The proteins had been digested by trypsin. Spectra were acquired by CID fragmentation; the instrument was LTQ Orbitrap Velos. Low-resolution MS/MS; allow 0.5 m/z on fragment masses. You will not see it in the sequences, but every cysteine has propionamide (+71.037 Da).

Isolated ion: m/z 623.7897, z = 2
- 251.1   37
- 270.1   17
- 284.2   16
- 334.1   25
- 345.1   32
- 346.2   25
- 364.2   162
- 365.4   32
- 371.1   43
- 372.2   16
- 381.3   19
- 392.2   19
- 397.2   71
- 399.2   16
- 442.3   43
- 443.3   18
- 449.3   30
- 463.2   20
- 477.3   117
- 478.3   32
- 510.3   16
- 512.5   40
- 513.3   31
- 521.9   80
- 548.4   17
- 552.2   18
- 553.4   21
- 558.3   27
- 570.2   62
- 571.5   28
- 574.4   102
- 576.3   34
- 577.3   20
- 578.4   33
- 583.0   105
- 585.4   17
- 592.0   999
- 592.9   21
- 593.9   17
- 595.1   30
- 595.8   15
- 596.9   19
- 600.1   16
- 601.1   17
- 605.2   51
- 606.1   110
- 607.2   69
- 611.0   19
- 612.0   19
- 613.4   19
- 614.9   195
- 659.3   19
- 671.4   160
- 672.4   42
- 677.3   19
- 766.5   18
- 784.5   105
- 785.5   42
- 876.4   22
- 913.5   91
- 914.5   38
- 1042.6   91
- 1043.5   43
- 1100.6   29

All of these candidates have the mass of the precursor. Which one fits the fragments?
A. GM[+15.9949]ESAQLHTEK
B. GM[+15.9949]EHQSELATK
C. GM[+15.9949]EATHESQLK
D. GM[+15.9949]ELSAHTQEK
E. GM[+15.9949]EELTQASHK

E
Tally of matched b and y ions: 6 for A, 6 for B, 7 for C, 7 for D and 16 for E.

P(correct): 99%
Assigned peaks: y2 284.2, y3 371.1, y4 442.3, y6 671.4, y7 784.5, y8 913.5, y9 1042.6, y9^2 521.9, b3 334.1, b5 576.3, b6 677.3, b8 876.4, b10 1100.6, y5-NH3 553.4, b5-H2O 558.3, prec-H2O^2 614.9, y6+i 672.4, y7+i 785.5, y8+i 914.5, y9+i 1043.5